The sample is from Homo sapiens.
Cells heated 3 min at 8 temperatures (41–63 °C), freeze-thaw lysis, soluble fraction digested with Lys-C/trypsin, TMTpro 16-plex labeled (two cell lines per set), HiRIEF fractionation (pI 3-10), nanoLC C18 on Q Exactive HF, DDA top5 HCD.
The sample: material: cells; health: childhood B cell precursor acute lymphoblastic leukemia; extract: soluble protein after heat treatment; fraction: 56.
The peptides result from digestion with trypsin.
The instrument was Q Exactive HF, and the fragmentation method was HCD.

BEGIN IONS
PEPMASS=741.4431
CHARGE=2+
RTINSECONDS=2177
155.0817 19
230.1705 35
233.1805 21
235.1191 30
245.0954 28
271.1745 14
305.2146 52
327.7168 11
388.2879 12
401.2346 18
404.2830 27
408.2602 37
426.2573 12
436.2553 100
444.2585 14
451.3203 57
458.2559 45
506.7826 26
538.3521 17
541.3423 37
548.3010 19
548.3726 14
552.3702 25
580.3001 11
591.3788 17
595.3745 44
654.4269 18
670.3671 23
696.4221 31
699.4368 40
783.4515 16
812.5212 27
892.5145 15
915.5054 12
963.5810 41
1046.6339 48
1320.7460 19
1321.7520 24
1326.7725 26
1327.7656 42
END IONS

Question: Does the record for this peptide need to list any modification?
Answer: Yes. The peptide carries the following: a TMTpro tag on the N-terminus and a TMTpro tag on K7.

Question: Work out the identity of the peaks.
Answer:
305.2146 → tag ion
408.2602 → a1
436.2553 → b1
451.3203 → y1
552.3702 → y2
670.3671 → b3
699.4368 → y3
783.4515 → b4
812.5212 → y4
1046.6339 → y6

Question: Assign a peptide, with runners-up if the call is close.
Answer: [TMTpro]-MPHLFTK[TMTpro]
ID confidence: 98%
Lower-ranked matches: none close

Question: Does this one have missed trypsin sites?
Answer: No site was missed.

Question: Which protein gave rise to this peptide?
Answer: Proteasome adapter and scaffold protein ECM29 (ECPAS, Q5VYK3), residues 430 to 436.

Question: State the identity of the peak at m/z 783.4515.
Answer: m/z 783.4515, ion b4, the first 4 residues (MPHL), charge 1+.